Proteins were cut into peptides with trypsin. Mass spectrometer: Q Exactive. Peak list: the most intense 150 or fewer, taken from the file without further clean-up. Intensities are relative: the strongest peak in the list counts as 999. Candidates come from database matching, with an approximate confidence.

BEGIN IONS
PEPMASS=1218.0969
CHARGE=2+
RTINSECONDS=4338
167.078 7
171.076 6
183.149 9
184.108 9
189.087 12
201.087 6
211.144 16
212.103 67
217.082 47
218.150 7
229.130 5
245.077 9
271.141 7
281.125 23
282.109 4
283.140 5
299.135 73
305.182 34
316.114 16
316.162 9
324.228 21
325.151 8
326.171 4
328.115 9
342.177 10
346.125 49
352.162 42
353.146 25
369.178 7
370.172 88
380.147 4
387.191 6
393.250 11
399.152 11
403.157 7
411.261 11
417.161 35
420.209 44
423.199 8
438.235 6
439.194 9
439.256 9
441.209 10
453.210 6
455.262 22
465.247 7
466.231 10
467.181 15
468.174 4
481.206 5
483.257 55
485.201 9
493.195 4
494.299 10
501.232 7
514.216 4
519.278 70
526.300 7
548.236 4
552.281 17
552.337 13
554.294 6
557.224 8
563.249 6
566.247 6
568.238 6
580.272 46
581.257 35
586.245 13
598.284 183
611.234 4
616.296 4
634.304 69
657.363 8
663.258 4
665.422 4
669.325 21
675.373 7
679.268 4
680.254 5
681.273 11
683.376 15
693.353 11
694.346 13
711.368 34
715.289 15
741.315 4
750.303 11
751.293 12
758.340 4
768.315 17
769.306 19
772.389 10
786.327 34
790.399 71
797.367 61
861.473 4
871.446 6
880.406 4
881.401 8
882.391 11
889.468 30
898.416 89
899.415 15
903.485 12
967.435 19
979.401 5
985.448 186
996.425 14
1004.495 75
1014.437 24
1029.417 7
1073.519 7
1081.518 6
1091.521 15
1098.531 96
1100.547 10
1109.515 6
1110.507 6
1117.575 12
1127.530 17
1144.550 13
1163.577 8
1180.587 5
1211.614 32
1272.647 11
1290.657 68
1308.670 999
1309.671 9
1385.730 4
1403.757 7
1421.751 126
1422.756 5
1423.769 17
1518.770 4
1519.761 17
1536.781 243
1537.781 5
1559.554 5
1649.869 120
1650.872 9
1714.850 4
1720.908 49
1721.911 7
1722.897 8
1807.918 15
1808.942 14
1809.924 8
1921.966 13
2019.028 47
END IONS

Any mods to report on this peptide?
Negative.

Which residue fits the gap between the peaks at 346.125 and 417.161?
Measured gap 71.036 versus residue mass 71.037: a match to alanine (A).

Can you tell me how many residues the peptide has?
23 residues.

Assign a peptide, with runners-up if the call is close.
TDEAPNSAIDIPLLSTYDVDSAK, probability 99%

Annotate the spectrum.
m/z 218.150: y2
m/z 305.182: y3
m/z 420.209: y4
m/z 519.278: y5
m/z 634.304: y6
m/z 797.367: y7
m/z 898.416: y8
m/z 985.448: y9
m/z 1098.531: y10
m/z 1211.614: y11
m/z 1308.670: y12
m/z 1421.751: y13
m/z 1536.781: y14
m/z 1649.869: y15
m/z 1720.908: y16
m/z 1807.918: y17
m/z 1921.966: y18
m/z 2019.028: y19
m/z 217.082: b2
m/z 346.125: b3
m/z 417.161: b4
m/z 514.216: b5
m/z 715.289: b7
m/z 786.327: b8
m/z 1014.437: b10
m/z 1127.530: b11
m/z 616.296: y6-H2O
m/z 880.406: y8-H2O
m/z 967.435: y9-H2O
m/z 1290.657: y12-H2O
m/z 1518.770: y14-H2O
m/z 328.115: b3-H2O
m/z 399.152: b4-H2O
m/z 611.234: b6-NH3
m/z 768.315: b8-H2O
m/z 769.306: b8-NH3
m/z 881.401: b9-H2O
m/z 882.391: b9-NH3
m/z 996.425: b10-H2O
m/z 1109.515: b11-H2O
m/z 1519.761: b15-H2O
m/z 189.087: a2
m/z 183.149: int. IP-CO
m/z 184.108: int. PN-CO
m/z 201.087: int. EA
m/z 211.144: int. IP
m/z 212.103: int. PN
m/z 245.077: int. DE
m/z 281.125: int. PNS-H2O
m/z 283.140: int. APN
m/z 299.135: int. PNS
m/z 316.114: int. DEA
m/z 324.228: int. IPL
m/z 326.171: int. DIP
m/z 370.172: int. APNS
m/z 380.147: int. TYD
m/z 387.191: int. SAID
m/z 411.261: int. PLLS
m/z 439.256: int. IDIP
m/z 467.181: int. STYD
m/z 483.257: int. PNSAI
m/z 493.195: int. YDVD
m/z 598.284: int. PNSAID
m/z 675.373: int. PLLSTY
m/z 899.415: y8 13C
m/z 1309.671: y12 13C
m/z 1422.756: y13 13C
m/z 1537.781: y14 13C
m/z 1650.872: y15 13C
m/z 1721.911: y16 13C